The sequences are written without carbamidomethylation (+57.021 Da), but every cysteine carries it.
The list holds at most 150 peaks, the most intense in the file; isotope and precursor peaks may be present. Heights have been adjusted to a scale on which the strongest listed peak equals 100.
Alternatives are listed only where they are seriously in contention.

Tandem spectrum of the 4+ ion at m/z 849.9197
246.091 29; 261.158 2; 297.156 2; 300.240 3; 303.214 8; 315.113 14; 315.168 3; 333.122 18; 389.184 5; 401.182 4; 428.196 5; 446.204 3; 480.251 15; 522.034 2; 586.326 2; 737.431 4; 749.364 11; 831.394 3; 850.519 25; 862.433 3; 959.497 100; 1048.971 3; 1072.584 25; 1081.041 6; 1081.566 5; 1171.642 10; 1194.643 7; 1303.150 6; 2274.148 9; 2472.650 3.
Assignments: 246.09 [b2] | 261.16 [internal LF] | 303.21 [y2] | 315.11 [b3-18] | 333.12 [b3] | 428.20 [b4-18] | 446.20 [b4] | 480.25 [y8^2] | 586.33 [y10^2] | 749.36 [y6] | 862.43 [y7] | 959.50 [y8] | 1072.58 [y9] | 1081.04 [y18^2] | 1171.64 [y10] | 2274.15 [y19]
Assignment: MNSLFAEGCLLCDGRPYQIVLPLAEMDRK (90%)
Modified residues: only the fixed ones | Share of listed intensity explained: 78% | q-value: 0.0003 | Source protein: 7-cyano-7-deazaguanine synthase (queC2, A0A060HV57) | Protein positions: 135-163 | Taxon: Nitrososphaera viennensis

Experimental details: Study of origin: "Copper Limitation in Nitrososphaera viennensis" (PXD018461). The sample was sourced from Nitrososphaera viennensis EN76. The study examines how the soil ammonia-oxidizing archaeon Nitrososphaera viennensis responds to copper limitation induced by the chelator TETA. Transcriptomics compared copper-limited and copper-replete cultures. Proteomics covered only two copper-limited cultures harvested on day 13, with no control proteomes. Experimental condition: strain: EN76; material: cells; treatment: copper limitation (TETA chelator); time: 13 days; extract: TRIzol protein extract. Proteins were proteolysed with trypsin. For these measurements the instrument was Q Exactive Plus. Fragments with a clear isotope pattern were recalculated as singly charged ions.